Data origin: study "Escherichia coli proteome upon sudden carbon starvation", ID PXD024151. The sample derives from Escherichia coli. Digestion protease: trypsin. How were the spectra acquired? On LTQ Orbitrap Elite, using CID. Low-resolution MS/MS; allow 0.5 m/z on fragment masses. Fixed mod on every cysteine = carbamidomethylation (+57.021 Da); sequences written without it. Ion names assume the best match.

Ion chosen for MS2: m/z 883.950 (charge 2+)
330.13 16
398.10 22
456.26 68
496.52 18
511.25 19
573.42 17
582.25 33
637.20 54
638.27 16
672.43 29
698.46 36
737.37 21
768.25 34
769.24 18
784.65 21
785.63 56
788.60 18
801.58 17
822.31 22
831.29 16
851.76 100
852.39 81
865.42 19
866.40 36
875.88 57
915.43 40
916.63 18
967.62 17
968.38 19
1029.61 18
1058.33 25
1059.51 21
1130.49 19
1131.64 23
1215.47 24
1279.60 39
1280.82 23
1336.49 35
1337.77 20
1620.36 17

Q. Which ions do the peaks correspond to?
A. 330.13 b3 | 637.20 y5 | 638.27 y5 isotope | 672.43 b7 | 852.39 y7 | 875.88 prec-17(2+) | 915.43 b9 | 967.62 y8 | 1029.61 b10 | 1130.49 b11 | 1279.60 y11 | 1336.49 y12

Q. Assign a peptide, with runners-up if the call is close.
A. VVMTGPSKDNTPM(ox)FVK, 99%